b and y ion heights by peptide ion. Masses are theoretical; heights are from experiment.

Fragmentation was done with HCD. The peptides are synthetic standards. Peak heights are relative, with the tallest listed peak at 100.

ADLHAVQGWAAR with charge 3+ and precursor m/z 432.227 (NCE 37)
175.119 58 y(1)
187.071 6 b(2)
219.111 1 b(4)^2
246.156 28 y(2)
317.193 100 y(3)
437.214 49 b(4)
489.743 5 b(9)^2
498.262 3 y(9)^2
503.272 26 y(4)
508.251 53 b(5)
525.262 2 b(10)^2
560.294 68 y(5)
607.320 17 b(6)
688.353 10 y(6)
735.378 2 b(7)
787.421 7 y(7)
792.400 2 b(8)
858.458 12 y(8)

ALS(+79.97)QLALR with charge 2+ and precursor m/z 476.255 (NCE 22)
175.119 20 y(1)
185.128 46 b(2)
288.203 21 y(2)
300.695 1 y(5)^2
352.127 13 b(3)
359.240 52 y(3)
384.194 4 y(6)^2
440.736 18 y(7)^2
472.324 38 y(4)
480.185 6 b(4)
593.269 8 b(5)
600.383 21 y(5)
664.307 2 b(6)
767.381 100 y(6)
777.391 2 b(7)

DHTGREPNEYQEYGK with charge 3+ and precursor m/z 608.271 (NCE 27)
147.113 4 y(1)
204.134 12 y(2)
253.093 50 b(2)
284.135 3 b(5)^2
354.141 6 b(3)
367.198 10 y(3)
454.204 4 b(8)^2
518.726 6 b(9)^2
564.254 10 y(9)^2
600.257 3 b(10)^2
624.299 3 y(5)
664.287 6 b(11)^2
728.808 15 b(12)^2
735.336 22 y(12)^2
785.860 100 y(13)^2
787.362 5 y(6)
838.850 5 b(14)^2
1036.444 3 b(9)

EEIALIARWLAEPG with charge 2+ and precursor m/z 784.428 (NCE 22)
173.092 100 y(2)
259.092 4 b(2)
302.135 10 y(3)
372.177 3 b(3)
373.172 5 y(4)
443.214 6 b(4)
486.256 1 y(5)
541.803 2 b(9)^2
556.298 7 b(5)
598.345 5 b(10)^2
598.843 2 y(11)^2
633.864 8 b(11)^2
669.382 5 b(6)
672.335 2 y(6)
698.385 18 b(12)^2
746.912 2 b(13)^2
828.436 3 y(7)
896.520 5 b(8)
899.473 9 y(8)
1012.557 7 y(9)
1082.599 5 b(9)
1125.641 4 y(10)
1195.683 18 b(10)
1196.679 12 y(11)
1266.720 16 b(11)
1395.763 56 b(12)